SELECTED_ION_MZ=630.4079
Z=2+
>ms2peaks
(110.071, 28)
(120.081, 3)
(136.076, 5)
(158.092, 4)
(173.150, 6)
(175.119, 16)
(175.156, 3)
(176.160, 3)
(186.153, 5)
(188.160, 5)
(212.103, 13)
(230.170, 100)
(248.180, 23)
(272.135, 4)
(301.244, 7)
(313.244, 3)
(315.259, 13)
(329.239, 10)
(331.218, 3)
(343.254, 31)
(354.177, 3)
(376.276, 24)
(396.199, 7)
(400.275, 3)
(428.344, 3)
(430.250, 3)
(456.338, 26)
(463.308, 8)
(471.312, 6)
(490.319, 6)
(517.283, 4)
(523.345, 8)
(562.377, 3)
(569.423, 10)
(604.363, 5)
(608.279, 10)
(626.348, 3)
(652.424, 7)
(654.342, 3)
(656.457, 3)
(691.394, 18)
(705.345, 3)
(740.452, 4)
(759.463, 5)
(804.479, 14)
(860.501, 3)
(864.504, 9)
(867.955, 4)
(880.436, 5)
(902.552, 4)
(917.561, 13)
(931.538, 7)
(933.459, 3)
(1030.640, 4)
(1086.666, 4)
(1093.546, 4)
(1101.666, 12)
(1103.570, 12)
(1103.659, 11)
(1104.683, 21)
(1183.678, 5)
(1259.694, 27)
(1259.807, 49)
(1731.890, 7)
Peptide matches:
1. (tmt)-LIISNNK(tmt) 0.75
2. (tmt)-LLLSNNK(tmt) 0.10
3. (tmt)-LILSNNK(tmt) 0.10
Neutral mass: 1258.801 Da
Marked peaks for the leading candidate: 230.170 -> cleaved tag; 315.259 -> a1; 343.254 -> b1; 376.276 -> y1; 428.344 -> a2; 456.338 -> b2; 490.319 -> y2; 569.423 -> b3; 604.363 -> y3; 656.457 -> b4; 691.394 -> y4; 804.479 -> y5; 917.561 -> y6; 1259.807 -> prec

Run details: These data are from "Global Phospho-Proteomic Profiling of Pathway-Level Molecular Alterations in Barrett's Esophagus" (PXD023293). Sampled organism(s): Homo sapiens. The protein sample was treated with trypsin for digestion. Note that the instrument was Q Exactive HF-X. Peaks come from MaxQuant's processed lists, in which most multiply charged fragments are given as 1+.